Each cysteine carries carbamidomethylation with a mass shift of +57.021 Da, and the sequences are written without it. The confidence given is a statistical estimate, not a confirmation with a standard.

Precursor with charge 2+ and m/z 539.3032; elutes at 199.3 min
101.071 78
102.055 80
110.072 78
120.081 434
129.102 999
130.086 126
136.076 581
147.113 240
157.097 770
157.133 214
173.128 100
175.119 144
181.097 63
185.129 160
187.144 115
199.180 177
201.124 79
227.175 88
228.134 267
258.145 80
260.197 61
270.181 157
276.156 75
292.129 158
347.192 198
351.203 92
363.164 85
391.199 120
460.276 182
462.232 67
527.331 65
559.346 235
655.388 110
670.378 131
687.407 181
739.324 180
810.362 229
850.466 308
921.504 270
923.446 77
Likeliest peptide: [Carbamyl]-LAYQVLAEK (99%)
Molecular formula: C49H80N12O15
Taxon: Homo sapiens
Stretches of unproven order: none
Marked peaks: 147.11 y1, 276.16 y2, 347.19 y3, 460.28 y4, 559.35 y5, 687.41 y6, 850.47 y7, 921.50 y8, 157.10 b1, 228.13 b2, 391.20 b3, 130.09 y1-NH3, 258.15 y2-H2O, 670.38 y6-NH3, 129.10 a1, 157.13 LA-CO internal, 185.13 LA internal, 292.13 YQ internal, 363.16 AYQ internal, 462.23 AYQV internal, 101.07 immonium Q, 102.06 immonium E, 136.08 immonium Y

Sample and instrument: Species sampled: Homo sapiens. Sample details: material: cell line; strain: KURAMOCHI. Enzyme used for proteolysis: trypsin. Fragmentation | HCD.